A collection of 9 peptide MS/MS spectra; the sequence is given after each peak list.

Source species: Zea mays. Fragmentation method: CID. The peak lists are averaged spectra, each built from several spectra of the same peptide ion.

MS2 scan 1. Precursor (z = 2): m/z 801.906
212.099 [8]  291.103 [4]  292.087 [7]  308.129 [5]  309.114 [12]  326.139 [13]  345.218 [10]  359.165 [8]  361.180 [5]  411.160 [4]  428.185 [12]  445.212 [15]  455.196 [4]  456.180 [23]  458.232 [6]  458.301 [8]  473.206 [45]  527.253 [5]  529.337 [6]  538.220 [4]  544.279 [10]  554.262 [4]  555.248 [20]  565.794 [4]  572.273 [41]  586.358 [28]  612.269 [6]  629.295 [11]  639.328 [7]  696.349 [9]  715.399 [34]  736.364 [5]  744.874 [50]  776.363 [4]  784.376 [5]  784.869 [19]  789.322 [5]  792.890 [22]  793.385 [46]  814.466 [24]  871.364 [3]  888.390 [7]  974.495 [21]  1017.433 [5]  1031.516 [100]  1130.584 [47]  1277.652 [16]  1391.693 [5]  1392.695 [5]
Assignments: b2+ at 212.099; b3-H2O+ at 308.129; b3-NH3+ at 309.114; b3+ at 326.139; y3+ at 345.218; internal PNF at 359.165; internal NFV at 361.180; a4+ at 445.212; b4-H2O+ at 455.196; b4-NH3+ at 456.180; internal PNFV at 458.232; y4+ at 458.301; b4+ at 473.206; y5+ at 529.337; a5+ at 544.279; b5-H2O+ at 554.262; b5-NH3+ at 555.248; y11++ at 565.794; b5+ at 572.273; y6+ at 586.358; b6-NH3+ at 612.269; b6+ at 629.295; y12++ at 639.328; y13++ at 696.349; y7+ at 715.399; y14-NH3++ at 736.364; y14++ at 744.874; b7+ at 789.322; p-H2O++ at 792.890; p-NH3++ at 793.385; y8+ at 814.466; b8-NH3+ at 871.364; b8+ at 888.390; y9+ at 974.495; b9+ at 1017.433; y10+ at 1031.516; y11+ at 1130.584; y12+ at 1277.652; y13+ at 1391.693; y13+ iso1 at 1392.695
Interpretation: NPNFVGC[+57.0215]VEGALGIR [near certain]

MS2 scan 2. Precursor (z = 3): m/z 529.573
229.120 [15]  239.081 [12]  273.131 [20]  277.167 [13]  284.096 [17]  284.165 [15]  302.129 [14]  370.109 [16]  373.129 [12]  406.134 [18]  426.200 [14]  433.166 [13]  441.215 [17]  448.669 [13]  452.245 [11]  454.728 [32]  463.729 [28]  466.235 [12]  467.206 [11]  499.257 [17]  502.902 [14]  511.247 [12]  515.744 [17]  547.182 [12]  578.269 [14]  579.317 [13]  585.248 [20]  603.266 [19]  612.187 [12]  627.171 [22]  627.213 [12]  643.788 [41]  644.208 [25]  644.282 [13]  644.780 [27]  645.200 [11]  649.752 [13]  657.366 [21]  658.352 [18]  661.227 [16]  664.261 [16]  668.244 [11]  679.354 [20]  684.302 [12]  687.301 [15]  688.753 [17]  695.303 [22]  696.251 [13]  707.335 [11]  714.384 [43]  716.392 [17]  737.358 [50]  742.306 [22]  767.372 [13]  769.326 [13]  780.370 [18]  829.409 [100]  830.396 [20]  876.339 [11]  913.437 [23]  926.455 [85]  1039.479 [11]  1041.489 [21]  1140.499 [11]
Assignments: a2+ at 273.131; b2-NH3+ at 284.096; y2+ at 284.165; y8++ at 463.729; internal WMND at 547.182; y10++ at 578.269; y11++ at 643.788; b5-NH3+ at 644.208; y11++ iso1 at 644.282; y5+ at 657.366; b5+ at 661.227; y6+ at 714.384; y7+ at 829.409; y8+ at 926.455; y9+ at 1041.489
Interpretation: NWMNDPN[+0.9840]GPLYHK [near certain]

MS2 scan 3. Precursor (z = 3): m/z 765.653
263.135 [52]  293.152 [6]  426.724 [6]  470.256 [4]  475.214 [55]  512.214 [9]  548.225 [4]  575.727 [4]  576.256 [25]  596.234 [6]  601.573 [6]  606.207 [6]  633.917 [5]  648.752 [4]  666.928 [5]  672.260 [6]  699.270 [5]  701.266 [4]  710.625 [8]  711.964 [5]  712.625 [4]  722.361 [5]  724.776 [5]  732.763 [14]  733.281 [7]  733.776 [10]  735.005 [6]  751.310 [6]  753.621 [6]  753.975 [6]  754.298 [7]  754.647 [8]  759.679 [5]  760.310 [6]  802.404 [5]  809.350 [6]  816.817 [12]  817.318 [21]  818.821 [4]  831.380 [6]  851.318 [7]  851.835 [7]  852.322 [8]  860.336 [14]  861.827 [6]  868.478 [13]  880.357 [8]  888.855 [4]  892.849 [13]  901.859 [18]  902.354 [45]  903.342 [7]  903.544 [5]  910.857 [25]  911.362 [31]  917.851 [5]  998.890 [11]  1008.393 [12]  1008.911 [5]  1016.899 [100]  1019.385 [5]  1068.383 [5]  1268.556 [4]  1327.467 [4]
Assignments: y2+ at 263.135; y4+ at 475.214; b5+ at 512.214; y5+ at 576.256; y13++ at 699.270; b14++ at 732.763; b16++ at 816.817; b16++ iso1 at 817.318; y8+ at 831.380; b17-H2O++ at 851.318; b17++ at 860.336; b9-H2O+ at 880.357; b18-H2O++ at 901.859; b18++ at 910.857; b18++ iso1 at 911.362; b20++ at 1016.899
Interpretation: MATAHADEAGHC[+57.0215]PDPASTPDPF [very likely]

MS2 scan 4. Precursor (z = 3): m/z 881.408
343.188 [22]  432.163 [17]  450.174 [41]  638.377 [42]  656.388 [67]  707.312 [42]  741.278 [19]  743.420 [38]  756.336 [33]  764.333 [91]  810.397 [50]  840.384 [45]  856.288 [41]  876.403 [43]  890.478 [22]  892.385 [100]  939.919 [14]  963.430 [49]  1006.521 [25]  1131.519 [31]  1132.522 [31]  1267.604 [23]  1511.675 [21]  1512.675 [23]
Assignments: b3+ at 343.188; y4-H2O+ at 432.163; y4+ at 450.174; b6-H2O+ at 638.377; b6+ at 656.388; y7+ at 707.312; b7+ at 743.420; y8+ at 764.333; b8+ at 890.478; y10+ at 892.385; y11+ at 963.430; y13+ at 1131.519; y13+ iso1 at 1132.522; b11+ at 1267.604; b13+ at 1511.675; b13+ iso1 at 1512.675
Interpretation: LQTLSLSFDDFDEPAAGAGGTVQSSE [very likely]

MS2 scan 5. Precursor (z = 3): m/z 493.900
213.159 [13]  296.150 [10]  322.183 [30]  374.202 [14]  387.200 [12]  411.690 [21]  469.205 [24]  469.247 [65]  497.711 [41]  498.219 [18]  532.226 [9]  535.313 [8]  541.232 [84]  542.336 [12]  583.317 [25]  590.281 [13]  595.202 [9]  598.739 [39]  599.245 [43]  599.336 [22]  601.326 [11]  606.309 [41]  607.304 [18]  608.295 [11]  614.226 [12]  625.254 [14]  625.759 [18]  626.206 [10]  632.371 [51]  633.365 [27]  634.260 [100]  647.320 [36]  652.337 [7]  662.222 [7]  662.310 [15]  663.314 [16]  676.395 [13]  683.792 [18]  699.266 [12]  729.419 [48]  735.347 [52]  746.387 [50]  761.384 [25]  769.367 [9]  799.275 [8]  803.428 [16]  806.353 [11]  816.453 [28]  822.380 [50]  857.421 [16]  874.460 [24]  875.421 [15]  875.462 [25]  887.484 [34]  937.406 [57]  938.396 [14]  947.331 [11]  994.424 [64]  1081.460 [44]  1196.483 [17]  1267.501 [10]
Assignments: b2+ at 213.159; y2+ at 322.183; y6++ at 411.690; y7++ at 469.205; y3+ at 469.247; y8++ at 497.711; y8++ iso1 at 498.219; y9-H2O++ at 532.226; y9++ at 541.232; y10++ at 598.739; y10++ iso1 at 599.245; y4+ at 606.309; y4+ iso1 at 607.304; y11-H2O++ at 625.254; y11-NH3++ at 625.759; y11++ at 634.260; y12++ at 683.792; y5+ at 735.347; y6+ at 822.380; y7+ at 937.406; y7+ iso1 at 938.396; y8+ at 994.424; y9+ at 1081.460; y10+ at 1196.483; y11+ at 1267.501
Interpretation: LVADSGDSEHFFR [near certain]

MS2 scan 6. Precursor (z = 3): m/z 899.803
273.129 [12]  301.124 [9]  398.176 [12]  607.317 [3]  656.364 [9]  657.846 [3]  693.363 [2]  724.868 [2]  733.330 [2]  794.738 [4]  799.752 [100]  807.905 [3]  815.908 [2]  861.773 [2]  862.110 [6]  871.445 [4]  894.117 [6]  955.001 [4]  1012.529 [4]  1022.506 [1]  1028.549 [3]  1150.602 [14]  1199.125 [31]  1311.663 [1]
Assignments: a2+ at 273.129; b2+ at 301.124; b3+ at 398.176; y6+ at 656.364; y13++ at 724.868; y21+++ at 799.752; b13++ at 807.905; y22+++ at 861.773; p-NH3+++ at 894.117; y17++ at 955.001; y9+ at 1012.529; y18++ at 1028.549; y20++ at 1150.602; y21++ at 1199.125; y12+ at 1311.663
Interpretation: NWPPFFPIIHHDIANEIPANVQK [very likely]

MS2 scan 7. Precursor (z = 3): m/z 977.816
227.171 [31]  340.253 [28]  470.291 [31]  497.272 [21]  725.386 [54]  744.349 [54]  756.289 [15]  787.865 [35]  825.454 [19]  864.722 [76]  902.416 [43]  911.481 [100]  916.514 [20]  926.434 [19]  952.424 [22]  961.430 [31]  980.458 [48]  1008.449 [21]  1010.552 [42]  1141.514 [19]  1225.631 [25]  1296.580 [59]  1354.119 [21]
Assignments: b2+ at 227.171; b3+ at 340.253; y5+ at 497.272; y7+ at 725.386; y26+++ at 864.722; y27+++ at 902.416; y9+ at 911.481; b9+ at 916.514; b19-H2O++ at 952.424; b19++ at 961.430; y20++ at 1008.449; y10+ at 1010.552; y13+ at 1225.631; y26++ at 1296.580
Interpretation: LLLPVDGAHPSAC[+57.0215]EDMGSAVSVVEAAAHK [very likely]

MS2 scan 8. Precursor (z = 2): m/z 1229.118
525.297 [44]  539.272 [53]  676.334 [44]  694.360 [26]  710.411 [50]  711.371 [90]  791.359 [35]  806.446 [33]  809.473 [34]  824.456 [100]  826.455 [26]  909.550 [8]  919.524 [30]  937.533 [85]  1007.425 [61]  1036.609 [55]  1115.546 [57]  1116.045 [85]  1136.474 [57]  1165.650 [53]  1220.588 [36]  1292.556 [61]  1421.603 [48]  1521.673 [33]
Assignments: b5+ at 525.297; y4+ at 539.272; y5+ at 676.334; internal PLSWLL at 710.411; b6+ at 711.371; y6+ at 791.359; b7-H2O+ at 806.446; b7+ at 824.456; a8+ at 909.550; b8-H2O+ at 919.524; b8+ at 937.533; y8+ at 1007.425; b9+ at 1036.609; y19++ at 1115.546; y19++ iso1 at 1116.045; y9+ at 1136.474; b10+ at 1165.650; p-NH3++ at 1220.588; y11+ at 1292.556; y12+ at 1421.603
Interpretation: LNPLSWLLVEGVESEDHTYQK [near certain]

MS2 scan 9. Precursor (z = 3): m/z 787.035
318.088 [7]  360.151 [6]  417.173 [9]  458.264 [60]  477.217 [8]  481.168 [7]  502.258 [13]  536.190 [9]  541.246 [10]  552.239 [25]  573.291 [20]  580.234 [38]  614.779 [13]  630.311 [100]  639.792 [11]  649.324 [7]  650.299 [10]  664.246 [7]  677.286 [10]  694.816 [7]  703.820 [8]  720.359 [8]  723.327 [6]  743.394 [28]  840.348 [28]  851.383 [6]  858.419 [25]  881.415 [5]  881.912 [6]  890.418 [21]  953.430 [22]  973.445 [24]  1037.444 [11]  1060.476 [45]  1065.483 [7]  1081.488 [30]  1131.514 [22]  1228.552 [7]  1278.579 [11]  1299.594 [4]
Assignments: internal SDD at 318.088; b3+ at 360.151; b4+ at 417.173; y4+ at 458.264; internal PYLQ at 502.258; a5+ at 552.239; y5+ at 573.291; b5+ at 580.234; y6+ at 630.311; y12++ at 639.792; internal PYLQF at 649.324; b6+ at 677.286; y13-H2O++ at 694.816; y13++ at 703.820; internal PYLQFA at 720.359; y7+ at 743.394; b7+ at 840.348; y8+ at 858.419; y16-H2O++ at 881.415; y16-NH3++ at 881.912; y16++ at 890.418; b8+ at 953.430; y9+ at 973.445; y10+ at 1060.476; b9+ at 1081.488; y11+ at 1131.514; b10+ at 1228.552; y12+ at 1278.579; b11+ at 1299.594
Interpretation: MVEGYPYLQFASDDIGDPSVR [near certain]